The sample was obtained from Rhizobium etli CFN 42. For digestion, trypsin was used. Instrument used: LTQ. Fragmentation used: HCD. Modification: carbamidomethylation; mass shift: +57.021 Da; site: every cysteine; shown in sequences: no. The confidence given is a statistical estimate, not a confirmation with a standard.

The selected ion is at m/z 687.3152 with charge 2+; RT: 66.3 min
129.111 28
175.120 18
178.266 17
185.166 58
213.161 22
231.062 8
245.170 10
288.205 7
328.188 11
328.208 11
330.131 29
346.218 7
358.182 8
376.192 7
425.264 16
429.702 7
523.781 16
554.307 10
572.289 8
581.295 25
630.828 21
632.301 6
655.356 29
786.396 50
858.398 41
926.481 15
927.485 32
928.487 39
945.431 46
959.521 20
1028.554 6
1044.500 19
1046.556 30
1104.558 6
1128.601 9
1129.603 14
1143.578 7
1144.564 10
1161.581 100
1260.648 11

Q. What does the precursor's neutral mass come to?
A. 1372.616 Da, from (m/z − 1.00728) × 2.

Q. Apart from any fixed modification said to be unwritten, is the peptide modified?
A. Yes. To be listed: deamidation on N2.

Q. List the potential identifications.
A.
* DN[Deamidated]VVSPEAEAEGR (confidence 0.98)

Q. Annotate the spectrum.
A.
- y1, 175.120
- b2, 231.062
- b3, 330.131
- y8 2+, 429.702
- y11 2+, 572.289
- y6, 632.301
- y8, 858.398
- y9, 945.431
- y10, 1044.500
- y11, 1143.578

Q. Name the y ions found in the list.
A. y1, y6, y8, y9, y10 and y11.

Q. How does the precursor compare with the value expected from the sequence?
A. Computed m/z 687.3126, giving +3.8 ppm error.

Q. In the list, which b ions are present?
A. b2 and b3.